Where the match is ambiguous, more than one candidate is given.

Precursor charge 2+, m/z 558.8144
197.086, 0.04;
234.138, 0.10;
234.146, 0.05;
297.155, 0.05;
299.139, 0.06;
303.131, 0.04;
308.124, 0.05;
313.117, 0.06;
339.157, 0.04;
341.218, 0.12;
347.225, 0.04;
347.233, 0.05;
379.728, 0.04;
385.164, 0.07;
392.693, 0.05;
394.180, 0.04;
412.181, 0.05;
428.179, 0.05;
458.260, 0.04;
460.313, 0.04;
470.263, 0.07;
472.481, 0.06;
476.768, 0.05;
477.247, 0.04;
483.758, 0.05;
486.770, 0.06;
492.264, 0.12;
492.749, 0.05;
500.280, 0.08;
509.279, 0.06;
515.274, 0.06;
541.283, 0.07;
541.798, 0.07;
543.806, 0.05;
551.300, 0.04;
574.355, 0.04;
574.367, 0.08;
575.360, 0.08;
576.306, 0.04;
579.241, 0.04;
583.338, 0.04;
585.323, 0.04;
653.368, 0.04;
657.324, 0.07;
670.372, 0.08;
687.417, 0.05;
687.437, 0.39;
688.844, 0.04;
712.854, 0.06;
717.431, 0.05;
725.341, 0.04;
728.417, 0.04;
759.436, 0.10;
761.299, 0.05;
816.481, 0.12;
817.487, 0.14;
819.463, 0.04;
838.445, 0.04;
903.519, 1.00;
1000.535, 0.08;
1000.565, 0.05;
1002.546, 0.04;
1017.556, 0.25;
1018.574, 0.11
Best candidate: VNSEINLISK
Match confidence: confident
Modifications: none
Elemental formula: C48H85N13O17
Theoretical neutral mass: 1115.6186 Da
Share of listed intensity explained: 47%
Bonds covered: 8 of 9
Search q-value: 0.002
Organism: Candidatus Lokiarchaeum
Order taken from the database: S9-K10
Peaks accounted for: 234.146: y2+, 341.218: internal-INL, 347.225: y3+, 412.181: b4-H2O+, 460.313: y4+, 470.263: internal-EINL, 500.280: y9-H2O++, 509.279: y9++, 574.355: y5+, 657.324: b6+, 687.437: y6+, 816.481: y7+, 903.519: y8+, 1000.535: y9-NH3+, 1017.556: y9+

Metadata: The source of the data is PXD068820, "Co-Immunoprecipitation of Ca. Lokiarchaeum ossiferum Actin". The sample originates from Candidatus Lokiarchaeum ossiferum. Sample details: material: formaldehyde-crosslinked cell lysate; treatment: anti-Lokiactin antibody pull-down; extract: immunoprecipitation, on-bead digest. The proteins underwent trypsin digestion. What were the spectra measured on? timsTOF HT.